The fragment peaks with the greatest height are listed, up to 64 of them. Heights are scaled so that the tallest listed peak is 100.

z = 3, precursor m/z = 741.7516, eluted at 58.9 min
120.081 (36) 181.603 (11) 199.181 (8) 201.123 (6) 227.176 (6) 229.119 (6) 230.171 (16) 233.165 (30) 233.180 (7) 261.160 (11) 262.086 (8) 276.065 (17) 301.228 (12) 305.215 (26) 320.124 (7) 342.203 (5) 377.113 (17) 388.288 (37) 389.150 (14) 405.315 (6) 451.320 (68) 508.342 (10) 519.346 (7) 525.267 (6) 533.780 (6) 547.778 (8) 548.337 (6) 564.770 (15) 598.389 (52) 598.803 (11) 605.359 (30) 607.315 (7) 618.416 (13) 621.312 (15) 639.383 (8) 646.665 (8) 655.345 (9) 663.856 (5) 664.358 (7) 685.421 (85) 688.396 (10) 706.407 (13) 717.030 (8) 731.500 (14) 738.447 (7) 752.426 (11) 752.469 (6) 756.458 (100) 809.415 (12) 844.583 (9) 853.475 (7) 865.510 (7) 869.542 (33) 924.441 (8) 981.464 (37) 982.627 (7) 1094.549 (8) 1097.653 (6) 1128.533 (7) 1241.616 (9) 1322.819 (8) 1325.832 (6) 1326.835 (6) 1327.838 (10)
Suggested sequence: LFGDK[TMTpro]TC[Carbamidomethyl]DLLASFK[TMTpro], probability 0.99
Modifications: a TMTpro tag on K5, carbamidomethylation on C7 and a TMTpro tag on K14 | Monoisotopic mass: 2222.2266 Da | Cleavages seen: 9 of 13 | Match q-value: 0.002 | Neutral mass: 2222.233 Da | Order not shown by the fragments: L1-F2, G3-K5, T6-C7
Assigned peaks: 120.081 imm(F), 199.181 int(LL-CO), 201.123 int(DL-CO), 227.176 int(LL), 229.119 int(DL), 233.165 a2, 261.160 b2, 262.086 int(TC[Carbamidomethyl]), 276.065 int(C[Carbamidomethyl]D), 305.215 intact tag, 320.124 int(FGD), 342.203 int(DLL), 377.113 int(TC[Carbamidomethyl]D), 389.150 int(C[Carbamidomethyl]DL), 451.320 y1, 548.337 int(DK[TMTpro]), 598.389 y2, 605.359 int(GDK[TMTpro]), 621.312 b8^2, 685.421 y3, 706.407 int(GDK[TMTpro]T), 738.447 y4-H2O, 752.426 int(FGDK[TMTpro]), 756.458 y4, 809.415 int(DK[TMTpro]TC[Carbamidomethyl]), 865.510 b5, 869.542 y5, 982.627 y6, 1097.653 y7, 1241.616 b8

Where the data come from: The sample is from Mus musculus. Recorded for this sample: multiplex: pooled TMTpro-16plex channels of mixed experimental conditions. Digestion was done with trypsin. Mass spectrometer: Orbitrap Eclipse. Fragmentation method: HCD.